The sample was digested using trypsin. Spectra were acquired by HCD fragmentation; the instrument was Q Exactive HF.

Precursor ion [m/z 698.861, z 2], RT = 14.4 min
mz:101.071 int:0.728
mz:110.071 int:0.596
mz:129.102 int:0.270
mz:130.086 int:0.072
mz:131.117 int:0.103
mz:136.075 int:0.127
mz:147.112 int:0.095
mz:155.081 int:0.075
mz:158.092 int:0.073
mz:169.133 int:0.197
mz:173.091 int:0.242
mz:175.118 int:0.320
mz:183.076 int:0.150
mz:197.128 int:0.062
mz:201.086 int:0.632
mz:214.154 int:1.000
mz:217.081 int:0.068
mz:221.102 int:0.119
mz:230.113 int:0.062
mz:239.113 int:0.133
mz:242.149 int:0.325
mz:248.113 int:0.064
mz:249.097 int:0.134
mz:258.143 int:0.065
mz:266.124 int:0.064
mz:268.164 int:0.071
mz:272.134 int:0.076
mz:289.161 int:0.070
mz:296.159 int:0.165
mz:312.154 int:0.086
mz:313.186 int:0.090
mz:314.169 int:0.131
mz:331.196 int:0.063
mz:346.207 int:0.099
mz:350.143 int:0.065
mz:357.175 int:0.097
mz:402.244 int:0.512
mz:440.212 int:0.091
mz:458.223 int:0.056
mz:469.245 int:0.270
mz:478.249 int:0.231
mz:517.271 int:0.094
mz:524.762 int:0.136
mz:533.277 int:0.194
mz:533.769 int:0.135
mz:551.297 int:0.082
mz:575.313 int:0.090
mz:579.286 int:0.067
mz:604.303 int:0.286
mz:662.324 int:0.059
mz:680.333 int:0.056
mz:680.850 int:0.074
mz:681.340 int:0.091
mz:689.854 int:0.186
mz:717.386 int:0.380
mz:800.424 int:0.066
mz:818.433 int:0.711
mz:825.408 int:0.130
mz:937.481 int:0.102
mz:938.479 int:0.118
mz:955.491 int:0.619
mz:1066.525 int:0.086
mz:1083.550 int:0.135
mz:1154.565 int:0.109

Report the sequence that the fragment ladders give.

The 2+ precursor ion, m/z 698.861, has neutral mass 1395.707 Da.

y ions, from the C-terminus, starting at water plus a proton (19.018):
y1 175.118: +156.100 = R
y2 289.161: +114.043 = N
y3 402.244: +113.083 = L/I
y4 517.271: +115.027 = D
y5 604.303: +87.032 = S
y6 717.386: +113.083 = L/I
y7 818.433: +101.047 = T
y8 955.491: +137.058 = H
y9 1083.550: +128.059 = Q
From the last y ion to the whole peptide (MH+): 313.16 = residues not identified by this step

Stepping through the b ions from the N-terminus, beginning from a proton (1.007):
b2 201.086: +200.079 = a gap that may be A + E (this step gives no order)
b3 314.169: +113.083 = L/I
b5 579.286: +265.117 = a gap that may be H + Q (this step gives no order)
b6 680.333: +101.047 = T

So far the sequence reads {200.079}LQHTLSDLNR, with masses in place of the unread parts. Read L as L or I.

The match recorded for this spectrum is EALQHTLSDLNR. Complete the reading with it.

The gap of 200.079 is EA, calculated 200.080.
The whole peptide comes to 1395.711 Da, against 1395.707 measured.

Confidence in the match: firm
Assignments: 101.071 (Imm-Q), 110.071 (Imm-H), 158.092 (y1-NH3), 173.091 (a2), 175.118 (y1), 183.076 (b2-H2O), 201.086 (b2), 214.154 (int LQ-CO), 221.102 (int HT-H2O), 239.113 (int HT), 242.149 (int LQ), 266.124 (int QH), 272.134 (y2-NH3), 289.161 (y2), 296.159 (b3-H2O), 313.186 (int ALQ), 314.169 (b3), 402.244 (y3), 469.245 (y8-H2O 2+), 478.249 (y8 2+), 517.271 (y4), 533.277 (y9-H2O 2+), 533.769 (y9-NH3 2+), 579.286 (b5), 604.303 (y5), 662.324 (b6-H2O), 680.333 (b6), 689.854 (prec-H2O 2+), 717.386 (y6), 800.424 (y7-H2O), 818.433 (y7), 937.481 (y8-H2O), 938.479 (y8-H2O 13C), 955.491 (y8), 1066.525 (y9-NH3), 1083.550 (y9)